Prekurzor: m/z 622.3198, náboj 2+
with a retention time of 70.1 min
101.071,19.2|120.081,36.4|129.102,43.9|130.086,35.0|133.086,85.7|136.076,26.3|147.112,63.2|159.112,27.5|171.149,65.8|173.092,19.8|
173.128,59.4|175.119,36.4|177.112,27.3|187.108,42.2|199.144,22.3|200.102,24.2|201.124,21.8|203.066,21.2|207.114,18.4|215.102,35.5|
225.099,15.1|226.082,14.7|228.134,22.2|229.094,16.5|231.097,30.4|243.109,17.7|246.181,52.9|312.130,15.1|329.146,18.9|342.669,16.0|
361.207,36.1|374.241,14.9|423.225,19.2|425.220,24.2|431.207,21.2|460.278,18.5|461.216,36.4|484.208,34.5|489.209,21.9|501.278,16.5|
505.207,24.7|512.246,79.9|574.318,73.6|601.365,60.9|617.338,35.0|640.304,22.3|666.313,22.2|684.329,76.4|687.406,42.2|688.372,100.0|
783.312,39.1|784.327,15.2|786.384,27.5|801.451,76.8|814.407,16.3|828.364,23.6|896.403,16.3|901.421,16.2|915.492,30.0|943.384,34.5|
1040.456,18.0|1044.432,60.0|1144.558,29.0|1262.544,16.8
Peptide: VDNNNINVDVK - 0.99
PTMs: none; Chemical formula: C51H86N16O20; Theoretical neutral mass: 1242.6204 Da; Precursor mass error: +3.7 ppm; From protein: Uncharacterized protein (VC_1492, Q9KRZ1); Location: 468-478; Taxon: Vibrio cholerae
Ions assigned: {"y1-H2O": 129.102, "y1-NH3": 130.086, "y1": 147.112, "a2": 187.108, "b2": 215.102, "y2": 246.181, "b3": 329.146, "y3": 361.207, "y4": 460.278, "y5": 574.318, "y6": 687.406, "y7": 801.451, "y8": 915.492, "y10": 1144.558}

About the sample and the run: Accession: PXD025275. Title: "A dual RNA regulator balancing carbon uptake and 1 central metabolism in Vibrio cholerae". The sample was prepared from Vibrio cholerae O1 biovar El Tor str. N16961. Sample conditions: material: cell lysate immunoprecipitate; genotype: wild type with SPA-tagged vcdP over-expression plasmid; treatment: anti-FLAG pull-down; medium: LB; time: mid-log phase. Proteolysis was carried out with trypsin. Spectra were recorded on Q Exactive Plus using HCD fragmentation.